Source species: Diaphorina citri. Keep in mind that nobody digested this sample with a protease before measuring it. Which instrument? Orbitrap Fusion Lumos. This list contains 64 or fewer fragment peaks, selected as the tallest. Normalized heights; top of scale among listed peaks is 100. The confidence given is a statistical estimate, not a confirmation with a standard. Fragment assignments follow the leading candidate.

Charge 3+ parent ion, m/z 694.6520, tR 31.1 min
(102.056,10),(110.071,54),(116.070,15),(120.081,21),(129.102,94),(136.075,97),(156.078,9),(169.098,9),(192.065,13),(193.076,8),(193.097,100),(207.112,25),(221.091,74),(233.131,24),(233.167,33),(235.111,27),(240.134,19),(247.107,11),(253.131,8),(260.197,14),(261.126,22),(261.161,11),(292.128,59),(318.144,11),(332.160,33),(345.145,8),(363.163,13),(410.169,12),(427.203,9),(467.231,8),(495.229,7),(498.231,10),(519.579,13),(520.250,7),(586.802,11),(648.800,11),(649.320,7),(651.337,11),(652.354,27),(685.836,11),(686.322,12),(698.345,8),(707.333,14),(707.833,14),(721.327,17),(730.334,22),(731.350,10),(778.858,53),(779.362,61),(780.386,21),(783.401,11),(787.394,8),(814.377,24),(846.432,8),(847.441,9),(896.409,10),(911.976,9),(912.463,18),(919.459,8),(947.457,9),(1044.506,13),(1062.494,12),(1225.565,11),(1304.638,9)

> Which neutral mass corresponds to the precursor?
First m/z − 1.00728, then × 3: 2080.934 Da.

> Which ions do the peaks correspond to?
H immonium 110.071
y1 116.070
Y immonium 136.075
internal AP 169.098
a2 193.097
b2 221.091
y2 253.131
b3 292.128
internal YAP 332.160
y12^2 648.800
y13-H2O^2 721.327
y13^2 730.334
y14^2 778.858
y14^2 isotope 779.362
y15^2 814.377
y10 1062.494
y11 1225.565

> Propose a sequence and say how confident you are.
GYAYAPYAYGGPKYYGSHP, 99%